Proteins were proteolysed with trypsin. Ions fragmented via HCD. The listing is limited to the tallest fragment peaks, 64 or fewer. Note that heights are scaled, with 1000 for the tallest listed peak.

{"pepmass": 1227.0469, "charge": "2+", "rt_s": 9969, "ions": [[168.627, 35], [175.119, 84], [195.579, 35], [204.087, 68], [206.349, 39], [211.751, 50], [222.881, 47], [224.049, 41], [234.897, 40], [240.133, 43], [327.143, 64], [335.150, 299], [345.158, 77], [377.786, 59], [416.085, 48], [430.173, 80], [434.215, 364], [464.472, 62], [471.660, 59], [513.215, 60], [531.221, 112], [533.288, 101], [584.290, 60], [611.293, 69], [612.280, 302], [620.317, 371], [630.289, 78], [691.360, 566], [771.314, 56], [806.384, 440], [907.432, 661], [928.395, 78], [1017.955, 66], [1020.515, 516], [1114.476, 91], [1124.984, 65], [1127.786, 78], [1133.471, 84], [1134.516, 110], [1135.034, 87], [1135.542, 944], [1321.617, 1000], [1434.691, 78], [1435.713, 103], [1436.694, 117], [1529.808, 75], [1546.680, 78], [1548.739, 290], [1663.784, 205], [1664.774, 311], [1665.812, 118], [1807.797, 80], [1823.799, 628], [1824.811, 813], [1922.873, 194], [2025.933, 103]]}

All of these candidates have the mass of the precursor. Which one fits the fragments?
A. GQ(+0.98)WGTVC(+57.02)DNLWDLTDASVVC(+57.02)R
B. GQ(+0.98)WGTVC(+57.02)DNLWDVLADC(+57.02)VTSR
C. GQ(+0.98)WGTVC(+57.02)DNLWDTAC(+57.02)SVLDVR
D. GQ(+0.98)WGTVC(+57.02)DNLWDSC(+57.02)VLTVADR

A (GQ(+0.98)WGTVC(+57.02)DNLWDLTDASVVC(+57.02)R).

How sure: 99%
Fragment annotation:
- y11, 1321.617
- y10, 1135.542
- y15 13C, 1824.811
- y8, 907.432
- y15, 1823.799
- y6, 691.360
- y9, 1020.515
- y7, 806.384
- y5, 620.317
- y3, 434.215
- y14 13C, 1664.774
- b6-H2O, 612.280
- y2, 335.150
- y13, 1548.739
- y14, 1663.784
- y16, 1922.873
- b5, 531.221
- y4, 533.288
- y1, 175.119
- b4, 430.173
- b6, 630.289
- b13, 1546.680
- a3, 345.158
- b5-H2O, 513.215